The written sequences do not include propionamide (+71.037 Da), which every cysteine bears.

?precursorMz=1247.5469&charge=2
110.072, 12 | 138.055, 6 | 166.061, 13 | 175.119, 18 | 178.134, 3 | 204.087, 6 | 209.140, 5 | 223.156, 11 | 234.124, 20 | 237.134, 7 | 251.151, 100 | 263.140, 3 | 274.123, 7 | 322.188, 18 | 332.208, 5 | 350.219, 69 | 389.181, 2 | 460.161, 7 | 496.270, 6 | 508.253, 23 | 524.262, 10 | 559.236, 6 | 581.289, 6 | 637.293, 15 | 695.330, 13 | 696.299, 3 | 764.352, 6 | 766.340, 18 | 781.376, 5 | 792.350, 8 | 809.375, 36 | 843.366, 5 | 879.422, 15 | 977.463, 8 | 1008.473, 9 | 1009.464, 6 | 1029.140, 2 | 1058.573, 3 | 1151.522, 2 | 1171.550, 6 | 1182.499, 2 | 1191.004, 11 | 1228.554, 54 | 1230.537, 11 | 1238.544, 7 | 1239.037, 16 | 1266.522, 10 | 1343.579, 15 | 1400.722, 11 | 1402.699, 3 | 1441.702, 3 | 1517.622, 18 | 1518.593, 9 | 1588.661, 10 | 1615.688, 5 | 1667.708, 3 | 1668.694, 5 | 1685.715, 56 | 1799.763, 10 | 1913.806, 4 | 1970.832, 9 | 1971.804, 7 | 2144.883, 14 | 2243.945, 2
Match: LHVCGNNPACDGYEIEEGEFR 99%
Modifications: only the fixed ones; Theoretical neutral mass: 2493.0689 Da; Matched intensity: 83%; Bond coverage: 18 of 20; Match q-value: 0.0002; Residues whose order the peaks leave open: G12-Y13, G18-E19
Peak annotations: H immonium = 110.07; y1 = 175.12; HV-CO internal = 209.14; a2 = 223.16; HV internal = 237.13; b2 = 251.15; VC internal = 274.12; y2 = 322.19; b3-H2O = 332.21; b3 = 350.22; CGNN internal = 460.16; a4 = 496.27; y4 = 508.25; b4 = 524.26; b5 = 581.29; y5 = 637.29; b6 = 695.33; y6 = 766.34; a7 = 781.38; b7-NH3 = 792.35; b7 = 809.38; y14++ = 843.37; y7 = 879.42; b9 = 977.46; y8 = 1008.47; b10 = 1151.52; y20-NH3++ = 1182.50; y20++ = 1191.00; y10 = 1228.55; parent-H2O++ = 1238.54; parent-NH3++ = 1239.04; y11 = 1343.58; y12 = 1517.62; y13 = 1588.66; y14-H2O = 1667.71; y14-NH3 = 1668.69; y14 = 1685.72; y15 = 1799.76; y16 = 1913.81; y17 = 1970.83; y18 = 2144.88; y19 = 2243.95

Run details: Protease: trypsin. Instrument = Q Exactive.